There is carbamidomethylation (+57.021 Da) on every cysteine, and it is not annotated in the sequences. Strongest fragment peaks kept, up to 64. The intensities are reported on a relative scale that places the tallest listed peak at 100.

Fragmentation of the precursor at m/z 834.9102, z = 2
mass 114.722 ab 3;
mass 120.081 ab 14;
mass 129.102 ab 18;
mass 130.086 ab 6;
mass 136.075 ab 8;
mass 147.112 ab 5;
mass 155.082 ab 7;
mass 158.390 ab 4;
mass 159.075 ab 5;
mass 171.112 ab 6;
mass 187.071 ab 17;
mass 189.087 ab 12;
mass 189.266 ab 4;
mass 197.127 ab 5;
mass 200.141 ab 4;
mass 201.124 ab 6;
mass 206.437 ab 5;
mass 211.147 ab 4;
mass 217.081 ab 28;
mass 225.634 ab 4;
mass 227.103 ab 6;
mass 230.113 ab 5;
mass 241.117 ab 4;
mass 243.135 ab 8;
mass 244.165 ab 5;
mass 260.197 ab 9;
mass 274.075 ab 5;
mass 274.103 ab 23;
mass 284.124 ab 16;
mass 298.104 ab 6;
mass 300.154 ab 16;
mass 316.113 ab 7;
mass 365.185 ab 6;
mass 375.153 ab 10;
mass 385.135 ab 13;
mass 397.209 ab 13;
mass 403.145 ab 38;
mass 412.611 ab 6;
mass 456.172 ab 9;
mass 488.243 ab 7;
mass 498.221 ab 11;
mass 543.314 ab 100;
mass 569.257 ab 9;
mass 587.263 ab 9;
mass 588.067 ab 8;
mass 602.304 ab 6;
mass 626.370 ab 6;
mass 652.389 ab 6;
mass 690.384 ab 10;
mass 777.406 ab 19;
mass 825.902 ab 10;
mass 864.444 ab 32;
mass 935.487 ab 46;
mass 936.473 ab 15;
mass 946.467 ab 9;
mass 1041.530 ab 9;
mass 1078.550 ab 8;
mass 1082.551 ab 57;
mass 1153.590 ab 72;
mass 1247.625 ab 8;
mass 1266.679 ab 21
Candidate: SEGEIAFASSFPGEIK
Chance of being right: 99%
Chemical formula: C75H113N17O26; Matched intensity: 79%; Bond coverage: 12 of 15; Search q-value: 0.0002; Protein's organism: Pseudoramibacter alactolyticus; Observed mass: 1667.806 Da; Residues the ladder does not order: S1-E2, P12-E14
Identified fragments: 120.081 [F immonium]; 129.102 [y1-H2O]; 130.086 [y1-NH3]; 147.112 [y1]; 155.082 [int(PG)]; 159.075 [int(AS)]; 187.071 [int(EG)]; 189.087 [a2]; 217.081 [b2]; 243.135 [int(EI)]; 260.197 [y2]; 274.103 [b3]; 284.124 [int(PGE)]; 298.104 [int(EGE-H2O)]; 300.154 [int(GEI)]; 316.113 [int(EGE)]; 375.153 [a4]; 385.135 [b4-H2O]; 397.209 [int(PGEI)]; 403.145 [b4]; 498.221 [b5-H2O]; 543.314 [y5]; 569.257 [b6-H2O]; 587.263 [b6]; 690.384 [y6]; 777.406 [y7]; 825.902 [p-H2O²⁺]; 864.444 [y8]; 935.487 [y9]; 1082.551 [y10]; 1153.590 [y11]; 1266.679 [y12]

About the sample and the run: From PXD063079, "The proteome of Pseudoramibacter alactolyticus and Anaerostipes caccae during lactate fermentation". The study covers Anaerostipes caccae and Pseudoramibacter alactolyticus. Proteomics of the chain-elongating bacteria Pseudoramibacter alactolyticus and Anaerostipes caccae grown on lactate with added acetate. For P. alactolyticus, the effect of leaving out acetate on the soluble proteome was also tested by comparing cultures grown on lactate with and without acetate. Experimental condition: material: cells; time: mid-exponential phase. The digesting enzyme was trypsin. How were the spectra acquired? On Q Exactive, using HCD.